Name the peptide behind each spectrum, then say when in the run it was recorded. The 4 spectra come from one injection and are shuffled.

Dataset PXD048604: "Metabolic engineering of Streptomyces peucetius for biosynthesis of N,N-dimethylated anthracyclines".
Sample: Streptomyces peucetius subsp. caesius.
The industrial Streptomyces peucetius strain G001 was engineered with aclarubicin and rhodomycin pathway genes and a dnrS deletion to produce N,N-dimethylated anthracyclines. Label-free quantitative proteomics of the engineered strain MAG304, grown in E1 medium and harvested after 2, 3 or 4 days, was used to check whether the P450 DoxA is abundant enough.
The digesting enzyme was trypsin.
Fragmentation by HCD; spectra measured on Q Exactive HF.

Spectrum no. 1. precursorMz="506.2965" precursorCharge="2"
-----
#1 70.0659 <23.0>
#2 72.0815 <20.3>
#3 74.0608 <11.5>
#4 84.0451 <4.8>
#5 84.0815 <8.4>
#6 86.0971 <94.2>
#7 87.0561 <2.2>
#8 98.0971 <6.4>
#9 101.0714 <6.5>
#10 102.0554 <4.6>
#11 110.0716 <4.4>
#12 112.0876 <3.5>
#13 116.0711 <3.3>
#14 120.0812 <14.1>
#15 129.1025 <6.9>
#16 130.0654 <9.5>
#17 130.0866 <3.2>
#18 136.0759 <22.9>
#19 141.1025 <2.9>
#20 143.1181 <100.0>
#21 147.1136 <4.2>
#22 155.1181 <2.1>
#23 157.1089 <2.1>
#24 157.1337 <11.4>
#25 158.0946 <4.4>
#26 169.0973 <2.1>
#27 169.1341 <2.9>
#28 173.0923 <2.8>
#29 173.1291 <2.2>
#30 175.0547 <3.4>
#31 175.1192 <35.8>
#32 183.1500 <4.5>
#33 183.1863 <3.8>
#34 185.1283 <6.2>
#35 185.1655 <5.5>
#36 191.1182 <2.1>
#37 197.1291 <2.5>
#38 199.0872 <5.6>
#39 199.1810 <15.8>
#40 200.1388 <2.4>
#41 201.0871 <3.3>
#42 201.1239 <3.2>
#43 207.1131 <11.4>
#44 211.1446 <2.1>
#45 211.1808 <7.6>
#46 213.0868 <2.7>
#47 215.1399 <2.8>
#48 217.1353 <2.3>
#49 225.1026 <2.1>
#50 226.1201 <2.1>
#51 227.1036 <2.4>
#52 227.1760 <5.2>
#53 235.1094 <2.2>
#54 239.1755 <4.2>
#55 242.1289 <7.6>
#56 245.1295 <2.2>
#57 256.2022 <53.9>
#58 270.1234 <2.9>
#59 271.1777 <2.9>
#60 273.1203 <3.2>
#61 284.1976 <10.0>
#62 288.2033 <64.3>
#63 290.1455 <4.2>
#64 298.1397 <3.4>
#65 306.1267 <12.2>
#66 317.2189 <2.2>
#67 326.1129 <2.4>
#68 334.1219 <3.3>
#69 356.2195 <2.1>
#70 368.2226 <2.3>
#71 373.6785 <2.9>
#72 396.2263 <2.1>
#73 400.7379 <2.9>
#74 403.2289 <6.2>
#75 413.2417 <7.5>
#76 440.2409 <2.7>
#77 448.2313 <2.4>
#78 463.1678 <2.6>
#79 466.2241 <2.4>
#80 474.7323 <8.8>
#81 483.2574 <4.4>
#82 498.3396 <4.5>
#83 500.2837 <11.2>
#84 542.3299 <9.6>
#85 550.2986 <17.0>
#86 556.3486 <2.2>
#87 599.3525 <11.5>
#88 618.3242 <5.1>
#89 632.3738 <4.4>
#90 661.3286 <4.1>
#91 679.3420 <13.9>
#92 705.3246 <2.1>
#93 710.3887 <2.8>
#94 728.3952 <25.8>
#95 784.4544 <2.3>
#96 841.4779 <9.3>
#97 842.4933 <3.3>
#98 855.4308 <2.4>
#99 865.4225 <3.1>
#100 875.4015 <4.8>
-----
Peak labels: 70.0659 [imm. P], 72.0815 [imm. V], 84.0451 [imm. E-H2O], 86.0971 [imm. L/I], 102.0554 [imm. E], 112.0876 [imm. R-NH3], 143.1181 [a1], 157.1089 [y1-H2O], 158.0946 [y1-NH3], 169.1341 [int VP-CO], 175.1192 [y1], 197.1291 [int VP], 213.0868 [int PD], 242.1289 [y4-NH3++], 256.2022 [a2], 271.1777 [y2-NH3], 284.1976 [b2], 288.2033 [y2], 403.2289 [y3], 413.2417 [b3], 483.2574 [y4-NH3], 500.2837 [y4], 599.3525 [y5], 710.3887 [y6-H2O], 728.3952 [y6], 841.4779 [y7]
Likeliest peptide: (cam)-LLEVPDLR
Certainty: high, 90%
Close rivals: n/a
RT: 48.3 min

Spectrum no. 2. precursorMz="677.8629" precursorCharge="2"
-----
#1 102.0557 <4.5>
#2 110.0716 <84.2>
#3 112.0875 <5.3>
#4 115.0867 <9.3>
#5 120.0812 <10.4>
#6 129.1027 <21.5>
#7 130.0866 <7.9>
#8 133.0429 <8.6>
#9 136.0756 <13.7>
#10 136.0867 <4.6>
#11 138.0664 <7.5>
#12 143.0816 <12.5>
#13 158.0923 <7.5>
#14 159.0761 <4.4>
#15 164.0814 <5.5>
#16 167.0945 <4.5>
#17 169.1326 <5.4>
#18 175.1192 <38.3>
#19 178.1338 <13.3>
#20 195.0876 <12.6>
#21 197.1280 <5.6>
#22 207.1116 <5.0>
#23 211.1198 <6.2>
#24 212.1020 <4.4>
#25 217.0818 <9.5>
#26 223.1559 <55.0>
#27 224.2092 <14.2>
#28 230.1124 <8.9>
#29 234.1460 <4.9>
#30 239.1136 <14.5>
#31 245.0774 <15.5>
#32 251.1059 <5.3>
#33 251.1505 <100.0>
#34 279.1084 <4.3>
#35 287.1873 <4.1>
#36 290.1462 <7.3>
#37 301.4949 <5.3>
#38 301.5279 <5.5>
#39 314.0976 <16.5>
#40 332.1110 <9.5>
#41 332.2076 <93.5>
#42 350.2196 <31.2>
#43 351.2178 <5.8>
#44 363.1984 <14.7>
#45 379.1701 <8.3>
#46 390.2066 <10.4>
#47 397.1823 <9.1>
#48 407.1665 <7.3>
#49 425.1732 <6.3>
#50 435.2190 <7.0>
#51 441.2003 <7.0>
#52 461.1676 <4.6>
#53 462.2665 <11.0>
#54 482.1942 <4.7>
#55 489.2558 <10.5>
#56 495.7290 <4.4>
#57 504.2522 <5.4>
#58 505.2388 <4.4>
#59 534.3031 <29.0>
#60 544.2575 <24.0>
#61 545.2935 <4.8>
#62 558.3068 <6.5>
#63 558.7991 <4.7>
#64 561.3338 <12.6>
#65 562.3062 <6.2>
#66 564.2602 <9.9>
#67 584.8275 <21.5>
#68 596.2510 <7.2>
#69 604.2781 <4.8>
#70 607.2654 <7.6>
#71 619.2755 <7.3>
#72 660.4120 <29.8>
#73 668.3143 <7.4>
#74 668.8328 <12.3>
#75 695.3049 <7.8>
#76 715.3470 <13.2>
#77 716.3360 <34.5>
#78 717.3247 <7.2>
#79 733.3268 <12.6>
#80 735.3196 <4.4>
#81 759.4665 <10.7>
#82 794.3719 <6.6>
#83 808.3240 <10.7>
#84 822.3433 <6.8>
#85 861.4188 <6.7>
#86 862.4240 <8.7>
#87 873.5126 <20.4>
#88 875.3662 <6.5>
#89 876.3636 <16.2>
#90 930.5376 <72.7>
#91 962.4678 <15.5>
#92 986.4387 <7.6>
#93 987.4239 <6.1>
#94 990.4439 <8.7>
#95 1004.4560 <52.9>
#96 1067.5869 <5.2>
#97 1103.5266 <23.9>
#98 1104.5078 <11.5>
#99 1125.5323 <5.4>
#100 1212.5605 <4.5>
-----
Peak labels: 110.0716 [imm. H], 112.0875 [imm. R-NH3], 158.0923 [y1-NH3], 159.0761 [a2], 175.1192 [y1], 363.1984 [y3], 397.1823 [a4], 407.1665 [b4-H2O], 425.1732 [b4], 462.2665 [y4], 482.1942 [b5], 534.3031 [y10++], 561.3338 [y5], 584.8275 [y11++], 596.2510 [b6], 660.4120 [y6], 695.3049 [b7], 759.4665 [y7], 794.3719 [b8], 873.5126 [y8], 930.5376 [y9], 1067.5869 [y10]
Likeliest peptide: ADTHGNVVVVSTR
Certainty: high, 90%
Close rivals: n/a
RT: 24.0 min

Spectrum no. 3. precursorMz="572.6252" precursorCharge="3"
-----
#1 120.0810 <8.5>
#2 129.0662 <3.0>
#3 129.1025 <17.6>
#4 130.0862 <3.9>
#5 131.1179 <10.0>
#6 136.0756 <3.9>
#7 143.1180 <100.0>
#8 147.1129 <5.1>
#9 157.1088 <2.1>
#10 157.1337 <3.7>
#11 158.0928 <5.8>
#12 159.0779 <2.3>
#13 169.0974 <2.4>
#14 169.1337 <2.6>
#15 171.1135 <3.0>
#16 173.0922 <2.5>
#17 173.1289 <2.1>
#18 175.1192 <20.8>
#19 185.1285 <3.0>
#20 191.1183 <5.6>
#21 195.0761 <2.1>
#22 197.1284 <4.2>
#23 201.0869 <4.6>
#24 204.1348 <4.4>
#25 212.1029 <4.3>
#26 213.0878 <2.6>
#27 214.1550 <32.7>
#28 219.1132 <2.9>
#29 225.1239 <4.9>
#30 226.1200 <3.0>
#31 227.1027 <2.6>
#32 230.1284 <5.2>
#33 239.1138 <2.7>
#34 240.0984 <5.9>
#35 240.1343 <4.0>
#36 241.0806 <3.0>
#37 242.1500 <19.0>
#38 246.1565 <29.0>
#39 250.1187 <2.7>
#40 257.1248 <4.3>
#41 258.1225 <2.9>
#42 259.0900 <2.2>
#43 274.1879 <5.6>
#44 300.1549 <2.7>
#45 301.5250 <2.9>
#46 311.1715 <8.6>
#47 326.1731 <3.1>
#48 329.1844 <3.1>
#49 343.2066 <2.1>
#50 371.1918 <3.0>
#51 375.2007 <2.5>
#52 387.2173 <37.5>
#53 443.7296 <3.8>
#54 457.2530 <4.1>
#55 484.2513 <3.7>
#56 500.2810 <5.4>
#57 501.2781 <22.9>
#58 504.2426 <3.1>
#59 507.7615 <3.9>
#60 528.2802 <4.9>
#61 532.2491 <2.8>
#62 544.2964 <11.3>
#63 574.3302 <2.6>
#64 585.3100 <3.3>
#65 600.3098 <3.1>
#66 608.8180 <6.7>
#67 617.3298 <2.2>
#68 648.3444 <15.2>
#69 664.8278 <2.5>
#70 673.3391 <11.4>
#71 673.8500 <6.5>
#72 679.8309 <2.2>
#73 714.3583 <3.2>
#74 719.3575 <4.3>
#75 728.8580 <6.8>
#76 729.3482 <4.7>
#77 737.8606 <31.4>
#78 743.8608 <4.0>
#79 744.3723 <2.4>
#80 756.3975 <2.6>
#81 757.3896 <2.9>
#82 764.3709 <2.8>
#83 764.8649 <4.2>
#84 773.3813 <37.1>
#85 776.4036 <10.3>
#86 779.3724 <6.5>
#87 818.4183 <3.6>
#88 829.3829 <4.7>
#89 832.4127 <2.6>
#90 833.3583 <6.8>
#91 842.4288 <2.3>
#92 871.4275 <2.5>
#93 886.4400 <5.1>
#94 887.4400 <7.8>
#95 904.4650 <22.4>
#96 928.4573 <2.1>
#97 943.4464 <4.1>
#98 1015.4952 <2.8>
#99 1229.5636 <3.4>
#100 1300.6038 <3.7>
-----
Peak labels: 143.1180 [a1], 157.1088 [y1-H2O], 158.0928 [y1-NH3], 171.1135 [b1], 173.0922 [int AE-CO], 175.1192 [y1], 201.0869 [int AE], 214.1550 [a2], 242.1500 [b2], 246.1565 [y2], 311.1715 [int EAK-H2O], 329.1844 [int EAK], 371.1918 [b3], 375.2007 [y3], 387.2173 [y6++], 504.2426 [y4], 528.2802 [int LREE], 544.2964 [y9++], 600.3098 [y10-NH3++], 608.8180 [y10++], 664.8278 [y11-NH3++], 673.3391 [y11++], 728.8580 [y12-H2O++], 729.3482 [y12-NH3++], 737.8606 [y12++], 756.3975 [y6-NH3], 764.3709 [y13-H2O++], 764.8649 [y13-NH3++], 773.3813 [y13++], 871.4275 [y7-NH3], 943.4464 [b8]
Likeliest peptide: (cam)-LAEEEAKDLREEAR
Certainty: high, 85%
Close rivals: other (very low, 15%)
RT: 25.7 min

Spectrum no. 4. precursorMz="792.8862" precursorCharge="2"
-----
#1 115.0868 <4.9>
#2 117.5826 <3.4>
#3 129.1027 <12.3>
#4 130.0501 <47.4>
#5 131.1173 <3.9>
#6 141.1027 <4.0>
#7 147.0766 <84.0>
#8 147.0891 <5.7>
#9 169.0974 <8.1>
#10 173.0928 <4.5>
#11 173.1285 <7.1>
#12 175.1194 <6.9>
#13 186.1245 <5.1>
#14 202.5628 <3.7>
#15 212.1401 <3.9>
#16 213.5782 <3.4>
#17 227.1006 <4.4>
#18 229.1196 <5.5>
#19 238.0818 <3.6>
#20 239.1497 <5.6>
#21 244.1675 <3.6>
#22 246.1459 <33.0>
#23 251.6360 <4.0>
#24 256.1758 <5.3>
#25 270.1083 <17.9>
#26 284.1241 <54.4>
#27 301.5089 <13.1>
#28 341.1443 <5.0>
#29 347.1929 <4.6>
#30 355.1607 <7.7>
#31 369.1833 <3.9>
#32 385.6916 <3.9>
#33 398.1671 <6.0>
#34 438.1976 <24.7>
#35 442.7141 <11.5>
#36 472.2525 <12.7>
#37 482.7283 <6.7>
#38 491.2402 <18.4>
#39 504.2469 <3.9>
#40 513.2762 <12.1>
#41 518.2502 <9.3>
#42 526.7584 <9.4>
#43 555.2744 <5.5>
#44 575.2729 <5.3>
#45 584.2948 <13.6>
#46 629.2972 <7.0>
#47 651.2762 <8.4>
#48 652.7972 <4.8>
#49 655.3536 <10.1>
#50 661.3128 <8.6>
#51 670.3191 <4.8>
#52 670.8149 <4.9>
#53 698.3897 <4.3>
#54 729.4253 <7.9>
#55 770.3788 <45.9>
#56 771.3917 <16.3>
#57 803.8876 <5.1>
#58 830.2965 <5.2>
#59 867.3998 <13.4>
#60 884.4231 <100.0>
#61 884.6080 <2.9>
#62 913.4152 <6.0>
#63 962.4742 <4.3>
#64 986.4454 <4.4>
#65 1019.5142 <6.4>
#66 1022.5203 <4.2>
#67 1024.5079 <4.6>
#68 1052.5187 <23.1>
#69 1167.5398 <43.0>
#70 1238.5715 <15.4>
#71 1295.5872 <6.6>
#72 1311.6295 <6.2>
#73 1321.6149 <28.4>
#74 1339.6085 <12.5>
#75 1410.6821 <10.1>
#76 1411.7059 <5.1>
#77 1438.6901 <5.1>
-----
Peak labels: 130.0501 [y1-NH3], 141.1027 [int PA-CO], 147.0766 [y1], 169.0974 [int PA], 173.0928 [int AT], 229.1196 [y2-NH3], 239.1497 [b2-NH3], 246.1459 [y2], 256.1758 [b2], 284.1241 [int PAD], 347.1929 [y3], 355.1607 [int PADA], 385.6916 [b7++], 398.1671 [int ADNP], 442.7141 [b8++], 482.7283 [b9-NH3++], 491.2402 [b9++], 513.2762 [b4], 518.2502 [b10-NH3++], 526.7584 [b10++], 555.2744 [int PADATV], 575.2729 [b11-H2O++], 655.3536 [b6], 661.3128 [b13-H2O++], 670.3191 [b13++], 670.8149 [b13++ isotope], 770.3788 [b7], 867.3998 [b8-NH3], 884.4231 [b8], 1052.5187 [b10], 1167.5398 [b11], 1238.5715 [b12], 1311.6295 [a13], 1321.6149 [b13-H2O], 1339.6085 [b13], 1438.6901 [b14]
Likeliest peptide: VRQEAADNPADATVQ
Certainty: very high, 99%
Close rivals: n/a
RT: 23.1 min